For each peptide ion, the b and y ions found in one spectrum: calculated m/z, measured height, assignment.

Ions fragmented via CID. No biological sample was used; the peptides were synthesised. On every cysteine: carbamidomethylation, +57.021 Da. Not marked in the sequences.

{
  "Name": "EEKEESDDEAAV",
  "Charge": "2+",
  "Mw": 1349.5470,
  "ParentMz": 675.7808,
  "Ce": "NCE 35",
  "ms2": {"259.092": [18, "b2"], "260.160": [4, "y3"], "387.187": [8, "b3"], "389.203": [1, "y4"], "504.230": [2, "y5"], "516.230": [8, "b4"], "581.723": [23, "b10^2+"], "611.260": [5, "y11^2+"], "617.241": [100, "b11^2+"], "619.257": [5, "y6"], "645.273": [12, "b5"], "706.289": [8, "y7"], "732.305": [5, "b6"], "835.332": [5, "y8"], "847.332": [7, "b7"], "962.359": [3, "b8"], "964.374": [2, "y9"], "1091.401": [5, "b9"], "1092.469": [4, "y10"], "1162.438": [15, "b10"], "1233.475": [3, "b11"]}
}

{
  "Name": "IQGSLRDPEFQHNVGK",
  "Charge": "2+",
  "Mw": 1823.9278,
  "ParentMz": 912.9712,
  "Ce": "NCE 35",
  "ms2": {"303.203": [1, "y3"], "417.246": [5, "y4"], "554.305": [7, "y5"], "655.389": [6, "b6"], "682.363": [4, "y6"], "704.852": [11, "b12^2+"], "720.373": [1, "y12^2+"], "761.873": [64, "b13^2+"], "763.889": [1, "y13^2+"], "770.416": [100, "b7"], "792.400": [10, "y14^2+"], "811.408": [36, "b14^2+"], "829.432": [9, "y7"], "839.918": [22, "b15^2+"], "856.429": [3, "y15^2+"], "867.468": [1, "b8"], "996.511": [17, "b9"], "1055.527": [64, "y9"], "1143.579": [12, "b10"], "1170.554": [4, "y10"], "1271.638": [25, "b11"], "1326.655": [2, "y11"], "1408.697": [14, "b12"], "1522.740": [4, "b13"], "1583.792": [2, "y14"]}
}

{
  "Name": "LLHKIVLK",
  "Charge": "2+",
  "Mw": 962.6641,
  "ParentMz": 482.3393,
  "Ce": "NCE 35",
  "ms2": {"147.113": [2, "y1"], "227.175": [4, "b2"], "260.197": [4, "y2"], "300.726": [2, "y5^2+"], "359.265": [3, "y3"], "364.234": [11, "b3"], "369.255": [100, "y6^2+"], "409.287": [8, "b7^2+"], "425.797": [15, "y7^2+"], "472.349": [29, "y4"], "492.329": [2, "b4"], "600.444": [15, "y5"], "605.413": [3, "b5"], "704.482": [7, "b6"], "737.503": [22, "y6"], "817.566": [13, "b7"], "850.587": [2, "y7"]}
}

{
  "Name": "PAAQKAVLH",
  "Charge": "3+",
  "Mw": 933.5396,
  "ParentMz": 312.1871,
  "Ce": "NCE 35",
  "ms2": {"156.077": [57, "y1"], "169.097": [18, "b2"], "184.618": [3, "y3^2+"], "220.137": [38, "y4^2+"], "240.134": [87, "b3"], "248.648": [9, "b5^2+"], "269.161": [33, "y2"], "284.166": [28, "b6^2+"], "333.700": [3, "b7^2+"], "348.214": [6, "y6^2+"], "368.193": [67, "b4"], "383.732": [83, "y7^2+"], "390.242": [12, "b8^2+"], "419.251": [100, "y8^2+"], "439.266": [57, "y4"], "496.288": [24, "b5"], "567.325": [6, "b6"]}
}

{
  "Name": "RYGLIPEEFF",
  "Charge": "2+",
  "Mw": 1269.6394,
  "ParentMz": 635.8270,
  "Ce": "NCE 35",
  "ms2": {"313.155": [8, "y2"], "442.197": [2, "y3"], "479.753": [4, "b8^2+"], "490.277": [5, "b4"], "553.287": [54, "b9^2+"], "571.240": [1, "y4"], "603.361": [100, "b5"], "668.293": [84, "y5"], "781.377": [5, "y6"], "829.457": [3, "b7"], "958.499": [15, "b8"], "1105.568": [7, "b9"]}
}